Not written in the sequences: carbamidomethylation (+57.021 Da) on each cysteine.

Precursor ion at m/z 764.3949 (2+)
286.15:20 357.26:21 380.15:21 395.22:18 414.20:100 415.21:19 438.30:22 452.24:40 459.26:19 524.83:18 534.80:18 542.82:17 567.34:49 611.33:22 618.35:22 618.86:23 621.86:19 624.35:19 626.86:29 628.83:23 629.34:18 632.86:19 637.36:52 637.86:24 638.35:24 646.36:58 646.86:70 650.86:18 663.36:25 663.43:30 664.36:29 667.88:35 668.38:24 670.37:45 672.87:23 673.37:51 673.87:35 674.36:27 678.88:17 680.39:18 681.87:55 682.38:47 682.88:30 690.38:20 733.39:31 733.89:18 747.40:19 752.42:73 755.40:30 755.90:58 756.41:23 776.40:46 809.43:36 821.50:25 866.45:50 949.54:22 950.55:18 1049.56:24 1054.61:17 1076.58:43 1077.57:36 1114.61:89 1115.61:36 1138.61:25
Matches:
  GNNQPKIGGPLGTGAF - very high
Calculated monoisotopic mass: 1526.7841 Da
Mass error: -5.8 ppm
Backbone bonds with an ion: 10 of 15
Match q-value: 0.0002
Identified fragments:
| m/z | ion |
|---|---|
| 286.15 | b3 |
| 395.22 | y4 |
| 414.20 | b4 |
| 415.21 | b4 13C |
| 452.24 | y5 |
| 567.34 | b12++ |
| 611.33 | a6 |
| 621.86 | y13++ |
| 646.36 | b14++ |
| 678.88 | y14++ |
| 681.87 | b15++ |
| 752.42 | b7 |
| 755.40 | p-H2O++ |
| 776.40 | y9 |
| 809.43 | b8 |
| 866.45 | b9 |
| 1076.58 | b11 |
| 1077.57 | b11 13C |
| 1114.61 | y12 |
| 1115.61 | y12 13C |

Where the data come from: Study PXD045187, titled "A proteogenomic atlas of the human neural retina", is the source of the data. Sample origin: Homo sapiens. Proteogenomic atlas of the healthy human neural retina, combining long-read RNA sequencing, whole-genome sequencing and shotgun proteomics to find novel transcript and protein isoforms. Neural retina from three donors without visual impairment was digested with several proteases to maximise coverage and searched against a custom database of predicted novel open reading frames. Recorded for this sample: material: neural retina; clinical group: healthy (no visual impairment). Peptides were generated by digestion with chymotrypsin. Source instrument: timsTOF Pro 2. Fragment m/z values are accurate only to about 0.5.